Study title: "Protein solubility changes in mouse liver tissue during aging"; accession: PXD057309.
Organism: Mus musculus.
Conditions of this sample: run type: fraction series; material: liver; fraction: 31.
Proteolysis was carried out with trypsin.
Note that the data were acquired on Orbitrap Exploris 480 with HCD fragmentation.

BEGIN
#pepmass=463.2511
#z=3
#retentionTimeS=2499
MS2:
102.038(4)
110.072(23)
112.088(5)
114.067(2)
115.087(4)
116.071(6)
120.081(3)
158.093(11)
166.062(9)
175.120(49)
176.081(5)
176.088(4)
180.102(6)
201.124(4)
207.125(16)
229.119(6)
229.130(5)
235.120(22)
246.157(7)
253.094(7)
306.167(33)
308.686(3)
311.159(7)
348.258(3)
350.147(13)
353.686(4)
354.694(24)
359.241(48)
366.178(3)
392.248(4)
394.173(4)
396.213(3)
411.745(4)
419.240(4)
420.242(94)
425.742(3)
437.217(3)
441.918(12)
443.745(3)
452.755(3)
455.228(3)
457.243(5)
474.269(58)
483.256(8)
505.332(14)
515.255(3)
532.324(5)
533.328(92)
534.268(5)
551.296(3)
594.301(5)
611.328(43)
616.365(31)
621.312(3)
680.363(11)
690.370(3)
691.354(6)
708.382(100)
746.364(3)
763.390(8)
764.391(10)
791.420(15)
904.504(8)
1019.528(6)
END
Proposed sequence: [TMTpro]-DLM[Oxidation]PHDLAR 0.99
Molecular formula: C53[13C]7H99N15[15N]2O18S; Error: +4.6 ppm; Intensity explained: 86%; Cleavages seen: 8 of 8; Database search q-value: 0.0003
Peaks accounted for: 110.07 immonium H; 112.09 immonium R-NH3; 158.09 y1-NH3; 175.12 y1; 201.12 DL-CO internal; 207.13 PH-CO internal; 229.12 DL internal; 229.13 y2-NH3; 235.12 PH internal; 246.16 y2; 253.09 HD internal; 306.17 y5²⁺; 350.15 PHD internal; 354.69 y6²⁺; 359.24 y3; 366.18 HDL internal; 392.25 a1; 420.24 b1; 437.22 HDLA internal; 441.92 parent-CH4SO³⁺; 457.24 parent-H2O³⁺; 474.27 y4; 505.33 a2; 515.26 b6²⁺; 533.33 b2; 534.27 PHDLA internal; 594.30 y5-NH3; 611.33 y5; 616.37 b3-CH4SO; 680.36 b3; 690.37 y6-H2O; 691.35 y6-NH3; 708.38 y6; 791.42 y7-CH4SO; 904.50 y8-CH4SO